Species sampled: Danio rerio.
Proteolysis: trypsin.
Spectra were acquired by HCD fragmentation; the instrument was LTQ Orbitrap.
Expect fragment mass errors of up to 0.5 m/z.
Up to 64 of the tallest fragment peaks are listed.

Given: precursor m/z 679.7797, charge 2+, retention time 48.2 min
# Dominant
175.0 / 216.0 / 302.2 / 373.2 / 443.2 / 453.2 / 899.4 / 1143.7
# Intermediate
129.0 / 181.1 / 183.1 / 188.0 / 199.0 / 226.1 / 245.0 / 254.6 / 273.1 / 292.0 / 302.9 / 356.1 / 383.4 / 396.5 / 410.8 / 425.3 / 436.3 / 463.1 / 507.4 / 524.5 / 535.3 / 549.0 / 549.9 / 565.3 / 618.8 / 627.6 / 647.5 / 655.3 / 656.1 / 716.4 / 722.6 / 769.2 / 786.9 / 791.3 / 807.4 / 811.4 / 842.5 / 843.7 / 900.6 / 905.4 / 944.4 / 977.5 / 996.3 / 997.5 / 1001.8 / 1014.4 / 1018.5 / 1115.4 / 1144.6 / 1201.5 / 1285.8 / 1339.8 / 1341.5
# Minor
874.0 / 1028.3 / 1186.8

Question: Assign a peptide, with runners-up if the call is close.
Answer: SQEDMISDYDR (0.99)

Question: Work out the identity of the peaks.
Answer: {"y1": 175.0, "y3": 453.2, "y5": 655.3, "y7": 899.4, "y8": 1014.4, "y9": 1143.7, "b2": 216.0, "b7": 791.3, "y2-NH3": 273.1, "y8-H2O": 996.3, "b2-NH3": 199.0, "b4-NH3": 443.2, "a2": 188.0, "y9 M+1": 1144.6}

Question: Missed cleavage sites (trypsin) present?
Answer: None present.

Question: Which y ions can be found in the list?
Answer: y1, y3, y5, y7, y8 and y9.

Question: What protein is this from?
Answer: Laminin subunit gamma-1 (lamc1, Q1LVF0), residues 1551 to 1561.

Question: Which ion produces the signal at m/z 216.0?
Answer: What appears at m/z 216.0 is b2, namely the first 2 residues (SQ), charge 1+.